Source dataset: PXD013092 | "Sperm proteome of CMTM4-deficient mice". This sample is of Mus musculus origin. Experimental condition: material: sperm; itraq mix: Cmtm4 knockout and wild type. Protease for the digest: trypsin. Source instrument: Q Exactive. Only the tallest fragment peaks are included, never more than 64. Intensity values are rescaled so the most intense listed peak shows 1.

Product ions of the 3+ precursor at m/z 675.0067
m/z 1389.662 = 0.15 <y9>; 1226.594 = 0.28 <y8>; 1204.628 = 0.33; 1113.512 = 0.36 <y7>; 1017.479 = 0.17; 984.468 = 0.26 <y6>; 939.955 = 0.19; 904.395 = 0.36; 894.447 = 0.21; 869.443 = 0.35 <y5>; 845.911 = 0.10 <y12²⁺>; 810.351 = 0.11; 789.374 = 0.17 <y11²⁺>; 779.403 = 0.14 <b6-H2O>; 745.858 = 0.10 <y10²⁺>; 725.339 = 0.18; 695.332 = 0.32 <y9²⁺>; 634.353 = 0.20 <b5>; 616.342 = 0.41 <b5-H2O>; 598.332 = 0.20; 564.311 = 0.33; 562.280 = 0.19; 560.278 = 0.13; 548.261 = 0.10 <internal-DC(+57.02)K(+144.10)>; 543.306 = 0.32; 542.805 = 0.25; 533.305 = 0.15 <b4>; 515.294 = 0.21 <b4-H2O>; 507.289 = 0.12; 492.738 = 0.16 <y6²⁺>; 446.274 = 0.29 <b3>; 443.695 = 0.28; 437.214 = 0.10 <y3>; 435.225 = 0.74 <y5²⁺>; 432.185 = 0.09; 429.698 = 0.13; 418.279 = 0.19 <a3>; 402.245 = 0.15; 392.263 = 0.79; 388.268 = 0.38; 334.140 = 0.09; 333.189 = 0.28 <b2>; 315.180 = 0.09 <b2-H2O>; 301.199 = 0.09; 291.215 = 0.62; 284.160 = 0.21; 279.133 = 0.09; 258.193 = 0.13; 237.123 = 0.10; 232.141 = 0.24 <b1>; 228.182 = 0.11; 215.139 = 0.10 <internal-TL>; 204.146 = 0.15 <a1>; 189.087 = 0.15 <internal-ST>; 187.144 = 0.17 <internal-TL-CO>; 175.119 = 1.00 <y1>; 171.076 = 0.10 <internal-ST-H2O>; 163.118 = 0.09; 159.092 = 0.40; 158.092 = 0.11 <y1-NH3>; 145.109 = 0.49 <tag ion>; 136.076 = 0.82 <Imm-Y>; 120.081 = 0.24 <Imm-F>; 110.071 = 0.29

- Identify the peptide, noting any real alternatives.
  (+144.10)-STLSTYLEDC(+57.02)K(+144.10)FDR 99%

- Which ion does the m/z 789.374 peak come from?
  Identity of m/z 789.374: y11²⁺ - the last 11 residues (STYLEDCKFDR), charge 2+.

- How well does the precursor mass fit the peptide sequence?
  The deviation from the calculated m/z of 675.0063 is +0.5 ppm.